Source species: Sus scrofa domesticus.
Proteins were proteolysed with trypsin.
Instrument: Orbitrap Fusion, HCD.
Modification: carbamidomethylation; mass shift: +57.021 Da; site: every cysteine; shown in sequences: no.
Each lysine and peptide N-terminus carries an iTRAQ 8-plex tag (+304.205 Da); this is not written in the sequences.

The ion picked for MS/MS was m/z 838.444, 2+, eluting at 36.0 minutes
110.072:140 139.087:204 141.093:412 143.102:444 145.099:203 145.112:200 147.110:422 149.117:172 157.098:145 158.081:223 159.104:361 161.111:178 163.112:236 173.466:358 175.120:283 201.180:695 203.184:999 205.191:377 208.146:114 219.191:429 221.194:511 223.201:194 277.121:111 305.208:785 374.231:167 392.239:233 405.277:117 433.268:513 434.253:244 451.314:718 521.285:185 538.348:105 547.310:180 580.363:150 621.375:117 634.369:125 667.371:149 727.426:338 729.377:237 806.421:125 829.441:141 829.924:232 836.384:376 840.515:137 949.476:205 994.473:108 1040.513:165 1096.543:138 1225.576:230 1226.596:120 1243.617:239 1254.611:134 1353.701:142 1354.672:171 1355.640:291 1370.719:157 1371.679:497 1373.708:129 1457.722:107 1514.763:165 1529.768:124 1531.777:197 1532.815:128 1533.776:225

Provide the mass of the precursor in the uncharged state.
A neutral mass of 1674.873 Da follows from (m/z − 1.00728) × 2.

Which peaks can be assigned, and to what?
y1: 451.314
y2: 580.363
y3: 727.426
y4: 840.515
y7: 1243.617
b1: 433.268
b2: 547.310
b4: 836.384
b5: 949.476
b6: 1096.543
b7: 1225.576
y7-NH3: 1226.596
a1: 405.277
precursor-H2O++: 829.441
precursor-NH3++: 829.924

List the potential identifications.
* QNCELFEK 0.99

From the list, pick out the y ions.
y1, y2, y3, y4 and y7.

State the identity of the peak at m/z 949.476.
What appears at m/z 949.476 is b5, namely the first 5 residues (QNCEL), charge 1+.

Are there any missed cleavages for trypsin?
None.

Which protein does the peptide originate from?
Albumin (ALB, P08835), residues 413 to 420; the same sequence is also encoded elsewhere (other genes: 25).